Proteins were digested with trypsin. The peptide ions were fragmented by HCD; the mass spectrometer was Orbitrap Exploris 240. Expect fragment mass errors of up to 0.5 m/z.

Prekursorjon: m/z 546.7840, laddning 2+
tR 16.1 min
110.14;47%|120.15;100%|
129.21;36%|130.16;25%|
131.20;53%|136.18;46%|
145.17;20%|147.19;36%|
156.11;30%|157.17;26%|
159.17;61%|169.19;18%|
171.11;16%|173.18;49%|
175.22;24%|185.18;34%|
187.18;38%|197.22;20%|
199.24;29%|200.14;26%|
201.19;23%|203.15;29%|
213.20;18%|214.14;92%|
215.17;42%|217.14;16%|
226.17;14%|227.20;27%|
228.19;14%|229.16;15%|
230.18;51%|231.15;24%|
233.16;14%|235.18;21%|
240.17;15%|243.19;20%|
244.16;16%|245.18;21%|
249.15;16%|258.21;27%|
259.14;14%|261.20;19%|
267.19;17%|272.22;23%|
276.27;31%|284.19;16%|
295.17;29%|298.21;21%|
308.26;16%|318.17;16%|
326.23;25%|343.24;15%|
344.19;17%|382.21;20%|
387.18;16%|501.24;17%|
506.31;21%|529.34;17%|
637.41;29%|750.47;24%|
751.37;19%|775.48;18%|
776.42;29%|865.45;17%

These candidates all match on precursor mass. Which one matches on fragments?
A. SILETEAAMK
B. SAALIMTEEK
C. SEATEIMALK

The peptide is SAALIMTEEK (B). The b and y ion matches total 2 for A, 8 for B and 2 for C.

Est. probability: 99%
Labelled peaks:
159.17: b2+
131.20: a2+
230.18: b3+
129.21: y1-H2O+
147.19: y1+
276.27: y2+
637.41: y5+
258.21: y2-H2O+
750.47: y6+
506.31: y4+
343.24: b4+